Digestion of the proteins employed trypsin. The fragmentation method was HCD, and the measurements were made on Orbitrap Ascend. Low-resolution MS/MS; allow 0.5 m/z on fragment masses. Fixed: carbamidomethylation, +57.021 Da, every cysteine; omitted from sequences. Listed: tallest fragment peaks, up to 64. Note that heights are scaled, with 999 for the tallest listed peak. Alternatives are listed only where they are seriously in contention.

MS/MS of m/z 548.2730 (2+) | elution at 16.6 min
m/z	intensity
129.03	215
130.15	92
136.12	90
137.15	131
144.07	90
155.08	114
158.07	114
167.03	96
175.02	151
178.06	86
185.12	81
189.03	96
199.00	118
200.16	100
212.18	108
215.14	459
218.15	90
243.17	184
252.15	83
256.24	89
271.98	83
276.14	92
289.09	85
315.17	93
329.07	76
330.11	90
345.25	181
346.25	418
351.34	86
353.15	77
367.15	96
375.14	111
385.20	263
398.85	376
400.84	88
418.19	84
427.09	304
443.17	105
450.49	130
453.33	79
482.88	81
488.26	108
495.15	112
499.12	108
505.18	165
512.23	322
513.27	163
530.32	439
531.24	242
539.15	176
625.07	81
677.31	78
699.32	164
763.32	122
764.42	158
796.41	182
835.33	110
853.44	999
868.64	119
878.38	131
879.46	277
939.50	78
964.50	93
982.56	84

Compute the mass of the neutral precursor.
1094.531 Da, which is the difference m/z − 1.00728 multiplied by 2.

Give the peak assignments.
mz,ion
155.08,y1
256.24,y2
385.20,y3
513.27,y4
699.32,y6
796.41,y7
398.85,y7^2
853.44,y8
427.09,y8^2
982.56,y9
243.17,b2
137.15,y1-H2O
215.14,a2
539.15,parent-H2O^2

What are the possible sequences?
LEGPGEQETK(+8.01)
Conf.: 99%